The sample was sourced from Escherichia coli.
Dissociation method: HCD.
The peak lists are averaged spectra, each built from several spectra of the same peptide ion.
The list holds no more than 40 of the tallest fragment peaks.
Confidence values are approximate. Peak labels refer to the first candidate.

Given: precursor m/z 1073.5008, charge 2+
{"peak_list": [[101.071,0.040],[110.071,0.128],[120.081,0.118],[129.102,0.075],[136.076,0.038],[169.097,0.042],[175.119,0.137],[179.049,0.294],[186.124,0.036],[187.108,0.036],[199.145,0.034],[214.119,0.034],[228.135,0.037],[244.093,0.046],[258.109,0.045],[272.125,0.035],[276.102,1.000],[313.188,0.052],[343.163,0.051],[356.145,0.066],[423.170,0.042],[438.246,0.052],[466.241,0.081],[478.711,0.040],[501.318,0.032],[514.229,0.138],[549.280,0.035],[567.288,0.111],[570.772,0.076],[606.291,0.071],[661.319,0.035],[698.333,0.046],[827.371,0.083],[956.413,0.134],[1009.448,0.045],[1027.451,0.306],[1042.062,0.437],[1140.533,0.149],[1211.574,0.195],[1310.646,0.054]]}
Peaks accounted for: 179.049 [y1 +C[Carbamidomethyl]] | 276.102 [y2 +P] | 423.170 [y3 +F] | 466.241 [b5] | 567.288 [b6 +T] | 698.333 [b7 +M] | 827.371 [b8 +E] | 956.413 [b9 +E] | 1027.451 [b10 +A] | 514.229 [b10++] | 1140.533 [b11 +L] | 570.772 [b11++] | 1211.574 [b12 +A] | 606.291 [b12++] | 1310.646 [b13 +V] | 549.280 [b6-H2O] | 1009.448 [b10-H2O] | 438.246 [a5] | 258.109 [internal AAD] | 272.125 [internal DVG] | 313.188 [internal AVAA] | 343.163 [internal ADVG] | 110.071 [imm(H)] | 120.081 [imm(F)]
Top candidate: SGIAHTMEEALAVAADVGFPC[Carbamidomethyl]
Confidence: 99%
Runners-up: nothing close
Modified residues: carbamidomethylation on C21 | Elemental formula: C92H144N24O31S2 | Monoisotopic mass: 2144.9871 Da | Share of listed intensity explained: 74% | Taxon: Escherichia coli